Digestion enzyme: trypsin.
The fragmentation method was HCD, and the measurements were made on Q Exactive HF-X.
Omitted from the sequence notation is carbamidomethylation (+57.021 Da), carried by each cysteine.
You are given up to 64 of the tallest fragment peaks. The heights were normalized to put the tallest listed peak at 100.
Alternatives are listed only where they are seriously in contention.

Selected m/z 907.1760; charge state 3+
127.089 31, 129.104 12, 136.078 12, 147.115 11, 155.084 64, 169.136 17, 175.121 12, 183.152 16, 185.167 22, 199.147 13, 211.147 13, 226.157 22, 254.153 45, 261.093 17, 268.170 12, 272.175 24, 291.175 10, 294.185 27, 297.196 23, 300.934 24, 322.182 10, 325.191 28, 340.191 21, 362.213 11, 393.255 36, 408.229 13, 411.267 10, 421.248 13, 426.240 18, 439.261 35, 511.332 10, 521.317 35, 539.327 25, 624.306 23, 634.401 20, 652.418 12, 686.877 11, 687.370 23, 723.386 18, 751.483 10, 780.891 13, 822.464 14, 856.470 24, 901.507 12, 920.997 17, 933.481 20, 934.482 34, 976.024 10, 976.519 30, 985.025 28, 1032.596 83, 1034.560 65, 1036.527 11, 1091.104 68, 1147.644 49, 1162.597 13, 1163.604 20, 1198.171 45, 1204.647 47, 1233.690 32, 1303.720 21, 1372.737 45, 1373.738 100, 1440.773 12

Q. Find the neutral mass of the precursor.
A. The value is 2718.506 Da, the product of (m/z − 1.00728) and 3.

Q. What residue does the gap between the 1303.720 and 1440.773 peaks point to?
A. The interval measures 137.053 and matches histidine (H), residue mass 137.059.

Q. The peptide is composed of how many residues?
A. Length: 27 residues.

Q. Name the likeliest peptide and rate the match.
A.
#1 GPVATLLVQEGTLHVGDPIVVGSTFGR, high, 99%

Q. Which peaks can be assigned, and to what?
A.
mz,ion
127.089,a2
155.084,b2
175.121,y1
183.152,internal PI-CO
199.147,internal VV
211.147,internal PI
226.157,a3
254.153,b3
268.170,internal PVA
297.196,a4
325.191,b4
408.229,b5-H2O
426.240,b5
511.332,a6
521.317,b6-H2O
539.327,b6
634.401,b7-H2O
652.418,b7
723.386,y7
751.483,b8
822.464,y8
856.470,y17++
901.507,parent-NH3+++
920.997,y18++
976.024,y19-H2O++
976.519,y19-NH3++
985.025,y19++
1032.596,y10
1034.560,y20++
1091.104,y21++
1147.644,y22++
1198.171,y23++
1204.647,y12
1233.690,y24++
1303.720,y13
1440.773,y14

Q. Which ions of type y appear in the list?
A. y1, y7, y8, y10, y12, y13, y14, y17, y18, y19, y20, y21, y22, y23 and y24.